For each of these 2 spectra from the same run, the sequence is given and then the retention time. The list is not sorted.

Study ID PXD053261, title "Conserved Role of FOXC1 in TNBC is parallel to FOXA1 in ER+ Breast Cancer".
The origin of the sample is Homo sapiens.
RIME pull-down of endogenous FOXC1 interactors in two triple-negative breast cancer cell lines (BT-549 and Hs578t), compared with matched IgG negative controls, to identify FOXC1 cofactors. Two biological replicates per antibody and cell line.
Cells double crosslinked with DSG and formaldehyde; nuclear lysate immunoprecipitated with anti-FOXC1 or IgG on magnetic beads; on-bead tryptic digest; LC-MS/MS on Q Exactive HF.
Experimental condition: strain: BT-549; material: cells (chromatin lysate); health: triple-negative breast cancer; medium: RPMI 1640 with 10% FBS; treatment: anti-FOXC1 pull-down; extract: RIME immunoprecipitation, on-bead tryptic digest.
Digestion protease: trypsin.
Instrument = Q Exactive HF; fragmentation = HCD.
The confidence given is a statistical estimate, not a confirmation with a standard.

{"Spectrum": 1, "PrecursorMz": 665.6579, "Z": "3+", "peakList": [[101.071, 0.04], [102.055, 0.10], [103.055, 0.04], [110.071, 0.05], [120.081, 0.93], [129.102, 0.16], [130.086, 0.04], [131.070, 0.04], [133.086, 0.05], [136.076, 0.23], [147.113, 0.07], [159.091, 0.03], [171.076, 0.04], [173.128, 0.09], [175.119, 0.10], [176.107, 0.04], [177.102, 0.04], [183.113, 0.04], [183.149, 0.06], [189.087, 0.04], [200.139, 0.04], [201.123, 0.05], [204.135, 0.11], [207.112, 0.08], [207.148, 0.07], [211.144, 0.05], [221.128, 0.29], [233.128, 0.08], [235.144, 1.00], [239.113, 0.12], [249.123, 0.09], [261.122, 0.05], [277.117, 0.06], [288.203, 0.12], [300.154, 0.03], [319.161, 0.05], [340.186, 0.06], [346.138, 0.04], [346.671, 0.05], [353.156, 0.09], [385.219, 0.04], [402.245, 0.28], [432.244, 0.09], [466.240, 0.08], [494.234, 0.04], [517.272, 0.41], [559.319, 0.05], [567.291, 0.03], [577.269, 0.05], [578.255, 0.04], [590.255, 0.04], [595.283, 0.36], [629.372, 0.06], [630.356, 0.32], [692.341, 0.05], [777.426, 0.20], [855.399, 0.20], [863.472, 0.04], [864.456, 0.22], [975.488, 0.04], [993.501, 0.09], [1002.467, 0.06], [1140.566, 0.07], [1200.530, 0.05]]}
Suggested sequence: THNLEPYFESFIN[Deamidated]NLR
How sure: high, 99%
Explained peaks: 102.055 -> E immonium, 110.071 -> H immonium, 120.081 -> F immonium, 136.076 -> Y immonium, 175.119 -> y1, 233.128 -> int(PY-CO), 239.113 -> b2, 249.123 -> int(FE-CO), 261.122 -> int(PY), 277.117 -> int(FE), 288.203 -> y2, 340.186 -> int(LEP), 346.671 -> b6^2, 353.156 -> b3, 385.219 -> y3-NH3, 402.245 -> y3, 466.240 -> b4, 494.234 -> int(HNLE), 517.272 -> y4, 567.291 -> a5, 577.269 -> b5-H2O, 578.255 -> b5-NH3, 595.283 -> b5, 630.356 -> y5, 692.341 -> b6, 777.426 -> y6, 855.399 -> b7, 864.456 -> y7, 975.488 -> y8-H2O, 993.501 -> y8, 1002.467 -> b8, 1140.566 -> y9, 1200.530 -> b10-H2O
Elution time: 74.3 minutes

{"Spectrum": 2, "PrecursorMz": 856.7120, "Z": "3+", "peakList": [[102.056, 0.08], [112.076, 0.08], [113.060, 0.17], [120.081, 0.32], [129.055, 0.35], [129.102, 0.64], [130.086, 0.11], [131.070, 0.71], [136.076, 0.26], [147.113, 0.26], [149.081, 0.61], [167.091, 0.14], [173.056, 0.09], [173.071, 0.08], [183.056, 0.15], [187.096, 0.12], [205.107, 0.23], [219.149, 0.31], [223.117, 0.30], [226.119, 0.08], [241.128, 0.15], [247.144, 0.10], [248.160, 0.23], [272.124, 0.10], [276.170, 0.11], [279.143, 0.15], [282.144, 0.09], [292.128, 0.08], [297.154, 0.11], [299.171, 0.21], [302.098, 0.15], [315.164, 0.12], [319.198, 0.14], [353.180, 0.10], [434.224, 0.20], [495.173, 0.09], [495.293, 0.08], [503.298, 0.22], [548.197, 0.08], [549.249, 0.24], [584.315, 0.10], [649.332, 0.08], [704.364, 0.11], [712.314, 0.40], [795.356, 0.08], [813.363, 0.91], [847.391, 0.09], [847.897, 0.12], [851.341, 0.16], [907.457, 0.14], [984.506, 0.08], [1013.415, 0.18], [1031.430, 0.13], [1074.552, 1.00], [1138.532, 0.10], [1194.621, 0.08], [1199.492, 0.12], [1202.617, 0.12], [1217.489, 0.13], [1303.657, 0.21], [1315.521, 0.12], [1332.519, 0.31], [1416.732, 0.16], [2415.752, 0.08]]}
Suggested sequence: VFKQYANDNGVDGEW[Dioxidation]TYDDATK
How sure: fairly high, 90%
Explained peaks: 102.056 -> E immonium, 120.081 -> F immonium, 129.102 -> y1-H2O, 130.086 -> y1-NH3, 136.076 -> Y immonium, 147.113 -> y1, 219.149 -> a2, 247.144 -> b2, 248.160 -> y2, 272.124 -> int(GVD), 302.098 -> int(DGE), 319.198 -> y3, 434.224 -> y4, 495.173 -> int(TYDD), 503.298 -> b4, 549.249 -> y5, 649.332 -> b5-NH3, 712.314 -> y6, 795.356 -> y7-H2O, 813.363 -> y7, 1013.415 -> y8-H2O, 1031.430 -> y8, 1199.492 -> y10-H2O, 1217.489 -> y10, 1332.519 -> y11
Elution time: 47.0 minutes